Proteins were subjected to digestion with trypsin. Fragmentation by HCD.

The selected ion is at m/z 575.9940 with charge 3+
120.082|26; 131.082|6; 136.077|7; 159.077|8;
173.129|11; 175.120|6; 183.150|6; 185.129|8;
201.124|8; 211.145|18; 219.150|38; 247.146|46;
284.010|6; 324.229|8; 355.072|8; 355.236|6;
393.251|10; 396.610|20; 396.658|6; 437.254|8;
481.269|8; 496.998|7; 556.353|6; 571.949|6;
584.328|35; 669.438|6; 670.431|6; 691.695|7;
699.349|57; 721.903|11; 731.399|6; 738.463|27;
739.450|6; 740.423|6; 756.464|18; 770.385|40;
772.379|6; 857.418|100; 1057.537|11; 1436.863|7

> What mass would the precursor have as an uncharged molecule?
1724.960 Da, from (m/z − 1.00728) × 3.

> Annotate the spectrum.
175.120 is y1, 437.254 is y3, 584.328 is y4, 699.349 is y5, 770.385 is y6, 857.418 is y7, 1057.537 is y9, 740.423 is y13 2+, 247.146 is b2, 556.353 is b5, 669.438 is b6, 756.464 is b7, 738.463 is b7-H2O, 219.150 is a2, 131.082 is int SA-CO, 159.077 is int SA, 173.129 is int LS-CO, 183.150 is int PL-CO, 201.124 is int LS, 211.145 is int PL, 324.229 is int PLL, 120.082 is imm F, 136.077 is imm Y

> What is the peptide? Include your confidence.
FVVPLLSISADFYVR [99%]

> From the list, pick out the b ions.
b2, b5, b6 and b7.